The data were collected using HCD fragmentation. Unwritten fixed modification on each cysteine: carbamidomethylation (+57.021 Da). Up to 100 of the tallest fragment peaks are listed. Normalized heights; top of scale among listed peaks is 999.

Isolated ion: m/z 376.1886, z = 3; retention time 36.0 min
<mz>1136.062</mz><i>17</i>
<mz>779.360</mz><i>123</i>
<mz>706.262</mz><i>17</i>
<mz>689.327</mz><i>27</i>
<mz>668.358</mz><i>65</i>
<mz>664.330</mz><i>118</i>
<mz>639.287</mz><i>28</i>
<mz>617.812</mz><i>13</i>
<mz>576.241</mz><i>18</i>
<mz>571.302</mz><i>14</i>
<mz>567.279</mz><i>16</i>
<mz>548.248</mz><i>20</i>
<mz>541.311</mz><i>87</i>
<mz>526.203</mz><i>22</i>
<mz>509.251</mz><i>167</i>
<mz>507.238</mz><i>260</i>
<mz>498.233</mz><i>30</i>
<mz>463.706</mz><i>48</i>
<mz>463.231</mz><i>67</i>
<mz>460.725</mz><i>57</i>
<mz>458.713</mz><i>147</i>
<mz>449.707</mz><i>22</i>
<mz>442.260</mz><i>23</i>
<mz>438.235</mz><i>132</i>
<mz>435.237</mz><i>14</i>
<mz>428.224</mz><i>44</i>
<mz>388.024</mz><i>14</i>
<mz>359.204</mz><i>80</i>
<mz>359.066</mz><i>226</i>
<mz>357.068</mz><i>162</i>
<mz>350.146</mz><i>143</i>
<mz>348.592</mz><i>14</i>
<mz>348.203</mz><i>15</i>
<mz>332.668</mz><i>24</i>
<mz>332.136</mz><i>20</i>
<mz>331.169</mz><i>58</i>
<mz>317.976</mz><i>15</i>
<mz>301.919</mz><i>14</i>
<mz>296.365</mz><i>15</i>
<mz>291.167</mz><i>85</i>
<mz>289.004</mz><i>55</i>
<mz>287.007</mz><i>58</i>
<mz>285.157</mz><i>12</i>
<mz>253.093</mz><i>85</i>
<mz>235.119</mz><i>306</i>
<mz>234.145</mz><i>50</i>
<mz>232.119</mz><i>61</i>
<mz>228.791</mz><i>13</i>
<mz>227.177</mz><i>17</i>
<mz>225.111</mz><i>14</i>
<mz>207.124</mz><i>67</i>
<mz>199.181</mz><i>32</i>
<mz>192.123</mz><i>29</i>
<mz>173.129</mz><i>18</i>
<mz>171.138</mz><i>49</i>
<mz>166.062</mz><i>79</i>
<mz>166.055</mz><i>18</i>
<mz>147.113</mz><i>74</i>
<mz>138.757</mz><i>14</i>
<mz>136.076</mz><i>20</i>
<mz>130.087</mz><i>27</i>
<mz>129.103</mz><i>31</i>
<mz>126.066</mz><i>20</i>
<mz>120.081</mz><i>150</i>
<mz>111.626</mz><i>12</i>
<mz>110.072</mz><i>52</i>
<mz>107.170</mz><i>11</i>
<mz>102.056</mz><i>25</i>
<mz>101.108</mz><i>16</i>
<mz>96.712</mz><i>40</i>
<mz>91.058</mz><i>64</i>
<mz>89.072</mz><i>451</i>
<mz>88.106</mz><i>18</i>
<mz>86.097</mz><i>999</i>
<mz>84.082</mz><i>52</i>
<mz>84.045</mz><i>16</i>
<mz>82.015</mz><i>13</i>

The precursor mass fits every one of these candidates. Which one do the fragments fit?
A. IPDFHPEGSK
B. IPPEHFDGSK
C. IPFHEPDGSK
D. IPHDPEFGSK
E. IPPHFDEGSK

Answer: D (IPHDPEFGSK). How many b and y ions does each candidate match? 5 for A, 5 for B, 5 for C, 14 for D and 5 for E.

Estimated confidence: confident, 99%
Matched peaks: 84.045 E-H2O immonium | 84.082 K-NH3 immonium | 86.097 L/I immonium | 101.108 K immonium | 102.056 E immonium | 110.072 H immonium | 120.081 F immonium | 129.103 y1-H2O+ | 130.087 y1-NH3+ | 147.113 y1+ | 207.124 PH-CO internal | 232.119 b4++ | 234.145 y2+ | 235.119 PH internal | 253.093 HD internal | 291.167 y3+ | 332.668 y6++ | 348.203 b3+ | 350.146 PHD internal | 435.237 a4+ | 438.235 y4+ | 449.707 y8-H2O++ | 458.713 y8++ | 463.231 b4+ | 498.233 y9-H2O++ | 507.238 y9++ | 567.279 y5+ | 576.241 PHDPE internal | 664.330 y6+ | 689.327 b6+ | 779.360 y7+